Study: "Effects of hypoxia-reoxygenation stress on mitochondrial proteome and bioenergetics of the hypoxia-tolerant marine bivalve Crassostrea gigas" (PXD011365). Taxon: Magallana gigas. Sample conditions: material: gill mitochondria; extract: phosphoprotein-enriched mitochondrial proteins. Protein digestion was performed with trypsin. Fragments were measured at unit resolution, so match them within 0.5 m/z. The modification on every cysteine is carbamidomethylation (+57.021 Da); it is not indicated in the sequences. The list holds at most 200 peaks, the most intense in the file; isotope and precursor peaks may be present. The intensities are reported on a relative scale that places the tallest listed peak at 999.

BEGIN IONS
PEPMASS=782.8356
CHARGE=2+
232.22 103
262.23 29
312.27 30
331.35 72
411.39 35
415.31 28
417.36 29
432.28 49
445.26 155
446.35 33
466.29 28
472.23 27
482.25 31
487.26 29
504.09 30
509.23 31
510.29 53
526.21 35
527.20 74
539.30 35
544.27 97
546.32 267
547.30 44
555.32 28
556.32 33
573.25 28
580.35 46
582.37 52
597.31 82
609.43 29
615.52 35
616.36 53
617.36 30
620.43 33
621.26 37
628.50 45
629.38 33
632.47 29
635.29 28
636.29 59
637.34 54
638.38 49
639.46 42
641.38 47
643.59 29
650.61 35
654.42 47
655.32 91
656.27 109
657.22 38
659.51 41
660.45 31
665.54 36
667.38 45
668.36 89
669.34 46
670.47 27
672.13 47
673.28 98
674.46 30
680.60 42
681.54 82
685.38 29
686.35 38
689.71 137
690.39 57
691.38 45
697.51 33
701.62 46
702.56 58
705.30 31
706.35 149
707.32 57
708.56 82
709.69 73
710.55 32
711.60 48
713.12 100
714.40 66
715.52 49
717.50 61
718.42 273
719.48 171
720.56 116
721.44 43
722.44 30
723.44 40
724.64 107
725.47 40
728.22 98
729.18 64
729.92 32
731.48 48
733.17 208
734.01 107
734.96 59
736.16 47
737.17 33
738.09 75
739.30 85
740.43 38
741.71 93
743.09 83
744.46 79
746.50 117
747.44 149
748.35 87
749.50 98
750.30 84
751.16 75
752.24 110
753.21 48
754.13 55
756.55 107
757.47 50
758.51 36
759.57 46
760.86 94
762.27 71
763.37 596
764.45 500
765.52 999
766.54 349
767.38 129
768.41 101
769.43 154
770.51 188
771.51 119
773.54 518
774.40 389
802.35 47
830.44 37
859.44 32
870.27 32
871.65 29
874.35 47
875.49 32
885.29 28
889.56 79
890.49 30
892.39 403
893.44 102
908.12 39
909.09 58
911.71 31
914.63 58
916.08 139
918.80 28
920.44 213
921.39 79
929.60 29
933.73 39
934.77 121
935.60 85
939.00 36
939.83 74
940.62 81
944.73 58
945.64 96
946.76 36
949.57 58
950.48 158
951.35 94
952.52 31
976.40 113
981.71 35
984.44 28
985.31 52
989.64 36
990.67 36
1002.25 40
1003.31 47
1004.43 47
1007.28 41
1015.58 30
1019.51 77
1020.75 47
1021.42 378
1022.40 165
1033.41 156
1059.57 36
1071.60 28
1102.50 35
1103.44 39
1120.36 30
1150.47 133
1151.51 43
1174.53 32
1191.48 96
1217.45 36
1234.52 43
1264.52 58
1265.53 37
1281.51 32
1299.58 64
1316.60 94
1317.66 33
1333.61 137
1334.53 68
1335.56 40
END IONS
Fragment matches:
- y2 +GR, 232.22
- y4 +NV, 445.26
- y5 +T, 546.32
- y6 +C, 706.35
- y7 +G, 763.37
- y8 +E, 892.39
- y9 +E, 1021.42
- y10 +E, 1150.47
- y11 +N, 1264.52
- b5, 544.27
- b6 +E, 673.28
- b7 +E, 802.35
- b8 +G, 859.44
- b10 +CT, 1120.36
- b11 +N, 1234.52
- b12 +V, 1333.61
- y8-H2O, 874.35
- y9-NH3, 1004.43
- b5-H2O, 526.21
- b5-NH3, 527.20
- b6-H2O, 655.32
- b6-NH3, 656.27
- b10-NH3, 1103.44
- b11-NH3, 1217.45
- b12-NH3, 1316.60
- prec-H2O^2+, 773.54
- y4 iso1, 446.35
- y5 iso1, 547.30
- b6-NH3 iso1, 657.22
- b6 iso1, 674.46
- y6 iso1, 707.32
- y8-H2O iso1, 875.49
- y8 iso1, 893.44
- y9 iso1, 1022.40
- y10 iso1, 1151.51
- y11 iso1, 1265.53
- b12-NH3 iso1, 1317.66
- b12 iso1, 1334.53
Leading candidate: VSNNEEEGCTNVGR
Assignment confidence: 99%
Other contenders: -
Monoisotopic mass: 1563.6583 Da; Bonds covered: 10 of 13; Observed mass: 1563.657 Da